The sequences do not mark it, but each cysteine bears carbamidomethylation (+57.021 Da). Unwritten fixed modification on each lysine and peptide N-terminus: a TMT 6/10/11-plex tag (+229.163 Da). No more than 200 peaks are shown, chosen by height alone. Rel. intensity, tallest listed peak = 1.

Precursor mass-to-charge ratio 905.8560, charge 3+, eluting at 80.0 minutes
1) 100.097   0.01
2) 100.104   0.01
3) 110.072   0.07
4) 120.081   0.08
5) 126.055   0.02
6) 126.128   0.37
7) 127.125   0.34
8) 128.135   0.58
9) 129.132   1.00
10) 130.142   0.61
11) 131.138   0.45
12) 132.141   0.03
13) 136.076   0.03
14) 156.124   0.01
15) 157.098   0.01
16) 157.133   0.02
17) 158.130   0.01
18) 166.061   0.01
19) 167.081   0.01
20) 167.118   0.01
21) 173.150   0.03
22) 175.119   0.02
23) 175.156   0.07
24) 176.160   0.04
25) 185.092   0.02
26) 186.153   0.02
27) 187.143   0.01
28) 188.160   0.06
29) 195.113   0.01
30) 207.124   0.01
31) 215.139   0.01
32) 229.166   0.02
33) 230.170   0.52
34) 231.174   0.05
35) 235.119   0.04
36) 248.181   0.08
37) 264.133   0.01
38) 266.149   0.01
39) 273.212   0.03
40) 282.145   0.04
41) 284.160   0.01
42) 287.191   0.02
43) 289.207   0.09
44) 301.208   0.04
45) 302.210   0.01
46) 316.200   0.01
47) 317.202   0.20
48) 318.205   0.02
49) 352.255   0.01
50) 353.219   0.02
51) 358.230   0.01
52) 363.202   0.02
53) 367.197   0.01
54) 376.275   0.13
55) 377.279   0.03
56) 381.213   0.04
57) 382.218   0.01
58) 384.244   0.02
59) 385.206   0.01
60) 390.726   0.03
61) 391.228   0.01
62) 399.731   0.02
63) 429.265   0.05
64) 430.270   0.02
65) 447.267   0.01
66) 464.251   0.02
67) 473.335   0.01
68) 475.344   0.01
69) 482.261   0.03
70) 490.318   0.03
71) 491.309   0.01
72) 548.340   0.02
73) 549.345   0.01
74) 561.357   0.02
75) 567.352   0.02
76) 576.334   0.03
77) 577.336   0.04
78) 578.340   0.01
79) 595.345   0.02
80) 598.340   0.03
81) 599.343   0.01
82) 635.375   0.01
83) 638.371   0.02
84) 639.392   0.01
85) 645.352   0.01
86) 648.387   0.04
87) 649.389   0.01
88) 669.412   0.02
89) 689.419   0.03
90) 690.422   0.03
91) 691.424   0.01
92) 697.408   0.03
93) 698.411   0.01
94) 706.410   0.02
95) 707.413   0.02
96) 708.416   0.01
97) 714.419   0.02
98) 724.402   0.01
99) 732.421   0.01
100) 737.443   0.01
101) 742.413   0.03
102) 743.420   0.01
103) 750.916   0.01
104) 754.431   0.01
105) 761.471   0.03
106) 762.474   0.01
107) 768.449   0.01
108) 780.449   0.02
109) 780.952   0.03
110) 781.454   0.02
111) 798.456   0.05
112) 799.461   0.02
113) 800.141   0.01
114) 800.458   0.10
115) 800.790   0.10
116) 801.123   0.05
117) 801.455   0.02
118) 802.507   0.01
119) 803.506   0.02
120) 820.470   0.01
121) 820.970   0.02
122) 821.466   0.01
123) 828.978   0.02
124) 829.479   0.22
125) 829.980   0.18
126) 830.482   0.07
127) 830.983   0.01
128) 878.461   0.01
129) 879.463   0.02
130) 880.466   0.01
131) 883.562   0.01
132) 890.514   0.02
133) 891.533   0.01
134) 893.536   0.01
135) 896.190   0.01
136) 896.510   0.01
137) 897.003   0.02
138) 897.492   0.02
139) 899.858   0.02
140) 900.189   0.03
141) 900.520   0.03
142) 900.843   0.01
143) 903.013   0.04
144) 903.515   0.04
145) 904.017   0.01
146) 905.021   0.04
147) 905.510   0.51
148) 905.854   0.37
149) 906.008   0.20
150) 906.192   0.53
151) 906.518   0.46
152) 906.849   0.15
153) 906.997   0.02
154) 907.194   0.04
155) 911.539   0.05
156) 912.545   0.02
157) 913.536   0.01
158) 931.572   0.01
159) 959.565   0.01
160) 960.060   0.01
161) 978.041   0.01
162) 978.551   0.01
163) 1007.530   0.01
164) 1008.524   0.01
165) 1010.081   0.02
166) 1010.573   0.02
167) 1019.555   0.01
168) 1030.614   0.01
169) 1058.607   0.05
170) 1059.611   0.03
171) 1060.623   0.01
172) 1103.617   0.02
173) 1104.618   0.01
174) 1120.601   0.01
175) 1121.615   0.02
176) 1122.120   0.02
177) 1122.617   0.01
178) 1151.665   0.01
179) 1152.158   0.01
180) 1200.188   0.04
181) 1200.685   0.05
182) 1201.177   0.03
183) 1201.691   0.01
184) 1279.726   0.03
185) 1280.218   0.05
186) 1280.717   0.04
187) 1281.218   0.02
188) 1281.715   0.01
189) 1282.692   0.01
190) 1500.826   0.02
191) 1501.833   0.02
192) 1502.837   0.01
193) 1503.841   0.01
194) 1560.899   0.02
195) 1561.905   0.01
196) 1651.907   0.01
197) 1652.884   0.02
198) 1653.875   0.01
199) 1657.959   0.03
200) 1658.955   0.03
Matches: {"SPPSVTLFPPSKEELSANK": 0.99}
Modifications: only the fixed ones
Formula: C115[13C]12H206N25[15N]3O36
Calculated monoisotopic mass: 2714.5463 Da
Mass error: -0.1 ppm
Explained intensity: 74%
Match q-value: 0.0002
Order not shown by the fragments: P3-S4, S11-K12
Fragment matches:
- y(1), 376.28
- y(2), 490.32
- y(3), 561.36
- y(4), 648.39
- y(5), 761.47
- y(6), 890.51
- y(7), 1019.56
- y(9)^2, 732.42
- y(10), 1560.90
- y(10)^2, 780.95
- y(11), 1657.96
- y(11)^2, 829.48
- y(12)^2, 903.01
- y(14)^2, 1010.08
- y(17)^2, 1151.67
- y(18)^2, 1200.19
- y(18)^3, 800.46
- b(1), 317.20
- b(4), 598.34
- b(5), 697.41
- b(6), 798.46
- b(7), 911.54
- b(8), 1058.61
- b(14)^2, 978.04
- y(11)-H2O^2, 820.47
- y(11)-NH3^2, 820.97
- b(6)-H2O, 780.45
- b(7)-H2O, 893.54
- a(1), 289.21
- a(5), 669.41
- a(8), 1030.61
- prec-H2O^3, 899.86
- prec^3, 905.85
- internal-PPS-H2O, 264.13
- internal-PSV-H2O, 266.15
- internal-PPS, 282.15
- internal-PSV, 284.16
- internal-PPSV, 381.21
- internal-PSVT, 385.21
- internal-PPSVT, 482.26
- internal-PPSVTL, 595.35
- internal-PPSKE, 768.45
- internal-PPSKEE, 897.49
- immonium F, 120.08
- intact tag, 230.17
- tag reporter, 126.13
- tag reporter, 127.13
- tag reporter, 128.14
- tag reporter, 129.13
- tag reporter, 130.14
- tag reporter, 131.14
- tag reporter M+1, 132.14
- intact tag M+1, 231.17
- b(1) M+1, 318.21
- y(1) M+1, 377.28
- internal-PPSV M+1, 382.22
- b(4) M+1, 599.34
- y(4) M+1, 649.39
- b(5) M+1, 698.41
- y(5) M+1, 762.47
- y(10)^2 M+1, 781.45
- b(6) M+1, 799.46
- y(18)^3 M+1, 800.79
- y(18)^3 M+2, 801.12
- y(18)^3 M+3, 801.46
- y(11)-NH3^2 M+1, 821.47
- y(11)^2 M+1, 829.98
- y(11)^2 M+2, 830.48
- y(11)^2 M+3, 830.98
- prec-H2O^3 M+1, 900.19
- prec-H2O^3 M+2, 900.52
- y(12)^2 M+1, 903.52
- y(12)^2 M+2, 904.02
- prec^3 M+1, 906.19
- prec^3 M+2, 906.52
- prec^3 M+3, 906.85
- b(7) M+1, 912.55
- b(14)^2 M+1, 978.55
- b(8) M+1, 1059.61
- b(8) M+2, 1060.62
- y(17)^2 M+1, 1152.16
- y(18)^2 M+1, 1200.69
- y(18)^2 M+2, 1201.18
- y(10) M+1, 1561.91
- y(11) M+1, 1658.96
Further peaks fit a co-eluting peptide: AQFILQGDACVK [z=2] - b(2) 429.27, y(2) 475.34, b(3) 576.33, y(3) 635.38, b(4) 689.42, y(4) 706.41, b(5) 802.51, y(6) 878.46

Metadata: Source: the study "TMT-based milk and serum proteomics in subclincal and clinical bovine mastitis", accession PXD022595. Sample species: Bos taurus. Conditions of this sample: material: serum. Digest: trypsin. Instrument used: Q Exactive.